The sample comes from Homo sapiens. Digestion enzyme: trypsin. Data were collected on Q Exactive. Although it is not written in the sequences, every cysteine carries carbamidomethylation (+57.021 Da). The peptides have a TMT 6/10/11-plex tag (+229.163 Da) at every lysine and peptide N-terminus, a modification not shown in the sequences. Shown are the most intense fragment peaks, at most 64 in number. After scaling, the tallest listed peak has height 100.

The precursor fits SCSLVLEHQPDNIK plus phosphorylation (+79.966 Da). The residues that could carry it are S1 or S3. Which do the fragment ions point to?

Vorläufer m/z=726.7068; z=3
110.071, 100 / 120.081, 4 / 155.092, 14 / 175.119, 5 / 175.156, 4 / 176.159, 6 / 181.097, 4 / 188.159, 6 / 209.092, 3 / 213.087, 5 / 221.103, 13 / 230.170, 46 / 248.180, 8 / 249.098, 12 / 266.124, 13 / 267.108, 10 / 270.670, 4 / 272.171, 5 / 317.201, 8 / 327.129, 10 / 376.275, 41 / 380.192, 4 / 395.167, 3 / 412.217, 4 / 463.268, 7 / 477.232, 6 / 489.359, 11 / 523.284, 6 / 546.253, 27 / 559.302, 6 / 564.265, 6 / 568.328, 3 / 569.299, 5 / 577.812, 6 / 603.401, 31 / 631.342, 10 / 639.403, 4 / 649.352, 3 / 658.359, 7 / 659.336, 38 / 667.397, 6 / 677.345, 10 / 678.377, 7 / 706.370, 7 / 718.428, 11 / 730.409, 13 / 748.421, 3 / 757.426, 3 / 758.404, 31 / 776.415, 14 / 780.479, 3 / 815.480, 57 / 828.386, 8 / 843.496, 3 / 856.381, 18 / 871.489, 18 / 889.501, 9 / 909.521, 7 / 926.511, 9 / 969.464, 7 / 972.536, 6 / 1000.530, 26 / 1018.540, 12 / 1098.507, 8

A modification at S3 accounts for b1 at 317.201 and b2 at 477.232, whereas one at S1 does not. The site turns out to be S3: SCS(ph)LVLEHQPDNIK.

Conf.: high
Fragment matches: 376.275: y1, 489.359: y2, 603.401: y3, 718.428: y4, 815.480: y5, 317.201: b1, 477.232: b2, 856.381: b5, 969.464: b6, 1098.507: b7, 926.511: y6-NH3, 463.268: y6-H2O 2+, 546.253: b3-H3PO4, 659.336: b4-H3PO4, 758.404: b5-H3PO4, 871.489: b6-H3PO4, 1000.530: b7-H3PO4, 569.299: b8-H3PO4 2+, 828.386: a5, 213.087: internal PD, 249.098: internal EH-H2O, 266.124: internal HQ, 267.108: internal EH, 327.129: internal PDN, 380.192: internal LEH, 395.167: internal EHQ, 110.071: imm. H, 230.170: cleaved tag